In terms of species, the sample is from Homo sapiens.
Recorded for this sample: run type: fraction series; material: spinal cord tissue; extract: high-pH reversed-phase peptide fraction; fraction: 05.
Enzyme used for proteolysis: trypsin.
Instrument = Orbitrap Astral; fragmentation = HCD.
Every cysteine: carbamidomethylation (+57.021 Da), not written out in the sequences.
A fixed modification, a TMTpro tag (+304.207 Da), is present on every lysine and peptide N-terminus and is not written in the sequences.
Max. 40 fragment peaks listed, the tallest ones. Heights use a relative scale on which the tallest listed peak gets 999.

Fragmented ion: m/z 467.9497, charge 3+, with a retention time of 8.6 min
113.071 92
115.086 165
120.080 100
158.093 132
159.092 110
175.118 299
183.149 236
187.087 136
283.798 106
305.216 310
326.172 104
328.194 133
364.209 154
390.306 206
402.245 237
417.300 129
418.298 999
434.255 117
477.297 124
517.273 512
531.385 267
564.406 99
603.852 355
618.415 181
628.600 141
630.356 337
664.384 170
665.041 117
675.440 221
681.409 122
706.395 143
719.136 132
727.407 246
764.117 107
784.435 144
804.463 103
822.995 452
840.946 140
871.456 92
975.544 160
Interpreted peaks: y1 at 175.118 | y3 at 402.245 | y4 at 517.273 | y5 at 630.356 | y6 at 727.407 | y6++ at 364.209 | y7 at 784.435 | y8 at 871.456 | b1 at 418.298 | b2 at 531.385 | b3 at 618.415 | b4 at 675.440 | y1-NH3 at 158.093 | a1 at 390.306 | int. PLD at 326.172 | cleaved tag at 305.216
Candidate sequences:
1. LLSGPLDQVR | very high
Mods: only the fixed ones
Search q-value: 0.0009
Species: Homo sapiens
Measured neutral mass: 1400.827 Da
Order not fixed by the main ion series: Q8-V9